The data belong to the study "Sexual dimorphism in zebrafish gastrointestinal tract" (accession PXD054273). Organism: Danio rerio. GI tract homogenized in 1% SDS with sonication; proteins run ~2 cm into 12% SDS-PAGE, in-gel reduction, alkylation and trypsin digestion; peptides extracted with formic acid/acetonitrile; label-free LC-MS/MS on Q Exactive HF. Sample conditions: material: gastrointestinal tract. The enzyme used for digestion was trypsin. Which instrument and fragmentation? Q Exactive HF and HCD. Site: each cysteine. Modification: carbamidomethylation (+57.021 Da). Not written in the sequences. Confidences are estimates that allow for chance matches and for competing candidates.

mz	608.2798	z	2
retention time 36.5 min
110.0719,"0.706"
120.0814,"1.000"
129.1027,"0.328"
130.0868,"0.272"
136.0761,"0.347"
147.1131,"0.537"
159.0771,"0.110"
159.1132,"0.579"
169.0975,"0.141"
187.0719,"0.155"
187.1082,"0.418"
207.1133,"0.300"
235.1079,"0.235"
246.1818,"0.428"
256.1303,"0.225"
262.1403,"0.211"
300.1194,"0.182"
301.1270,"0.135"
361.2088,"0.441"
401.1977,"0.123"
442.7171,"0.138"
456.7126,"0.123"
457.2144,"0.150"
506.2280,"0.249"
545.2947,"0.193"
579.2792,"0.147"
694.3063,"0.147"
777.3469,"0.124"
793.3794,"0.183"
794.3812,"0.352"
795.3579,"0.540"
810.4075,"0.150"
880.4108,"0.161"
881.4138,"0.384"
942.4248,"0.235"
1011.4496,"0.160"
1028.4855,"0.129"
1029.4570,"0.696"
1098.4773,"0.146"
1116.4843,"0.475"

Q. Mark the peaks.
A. 120.0814 -> imm(F); 129.1027 -> y_1-H2O; 130.0868 -> y_1-NH3; 147.1131 -> y_1; 159.1132 -> a_2; 169.0975 -> b_2-H2O; 187.1082 -> b_2; 207.1133 -> internal SF-CO; 235.1079 -> internal SF; 256.1303 -> b_3-H2O; 262.1403 -> y_2; 361.2088 -> y_3; 506.2280 -> y_8-H2O++; 579.2792 -> y_4; 694.3063 -> y_5; 777.3469 -> y_6-H2O; 795.3579 -> y_6; 942.4248 -> y_7; 1011.4496 -> y_8-H2O; 1029.4570 -> y_8; 1098.4773 -> y_9-H2O; 1116.4843 -> y_9

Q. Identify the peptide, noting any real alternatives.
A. VSSFTDW[+31.9898]VDK
Estimated confidence: strong
Next best: none close

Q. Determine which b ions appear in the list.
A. b2.

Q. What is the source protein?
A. Elastase 3 like isoform X1 (ela3l, A0A8M9QDY3), residues 255 to 264.